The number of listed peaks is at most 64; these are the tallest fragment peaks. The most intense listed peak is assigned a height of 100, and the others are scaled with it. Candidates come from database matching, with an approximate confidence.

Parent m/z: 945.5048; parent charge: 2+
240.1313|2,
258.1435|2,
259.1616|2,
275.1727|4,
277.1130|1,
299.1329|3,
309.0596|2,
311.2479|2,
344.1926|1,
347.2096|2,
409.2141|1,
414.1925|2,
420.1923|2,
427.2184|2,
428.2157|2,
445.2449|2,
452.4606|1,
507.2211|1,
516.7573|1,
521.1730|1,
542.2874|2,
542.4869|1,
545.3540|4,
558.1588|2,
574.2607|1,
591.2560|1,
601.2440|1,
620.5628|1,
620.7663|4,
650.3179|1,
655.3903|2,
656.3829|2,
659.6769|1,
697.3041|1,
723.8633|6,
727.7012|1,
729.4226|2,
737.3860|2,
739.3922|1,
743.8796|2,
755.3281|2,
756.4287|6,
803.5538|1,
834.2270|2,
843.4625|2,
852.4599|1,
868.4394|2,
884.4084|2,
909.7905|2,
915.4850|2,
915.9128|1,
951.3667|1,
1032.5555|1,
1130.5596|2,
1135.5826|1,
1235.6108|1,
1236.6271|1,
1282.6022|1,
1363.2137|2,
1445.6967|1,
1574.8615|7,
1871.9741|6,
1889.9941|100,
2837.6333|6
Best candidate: TSQKPITFEEGQVVAQK
Conf.: 90%
Next best: nothing close
Mods: none
Formula: C83H136N22O28
Monoisotopic mass: 1888.9894 Da
Cleavages seen: 7 of 16
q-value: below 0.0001
Source protein: GTP-binding protein rho5 (rho5, Q9HE04)
Species: Schizosaccharomyces pombe
Residues the ladder does not order: T1-K4, F8-E9, G11-A15, Q16-K17
Labelled peaks: 258.1435 [y2-NH3]; 275.1727 [y2]; 299.1329 [b3-H2O]; 428.2157 [b4-NH3]; 445.2449 [b4]; 542.2874 [b5]; 655.3903 [b6]; 729.4226 [y7]; 739.3922 [b7-NH3]; 756.4287 [b7]; 1032.5555 [b9]; 1235.6108 [y11]; 1889.9941 [parent]

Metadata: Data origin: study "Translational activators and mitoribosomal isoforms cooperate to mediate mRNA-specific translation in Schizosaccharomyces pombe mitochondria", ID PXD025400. Organism: Schizosaccharomyces pombe 927. Conditions of this sample: material: mitochondria; extract: anti-cMyc immunoprecipitate. The digestion used trypsin. Acquired on timsTOF Pro.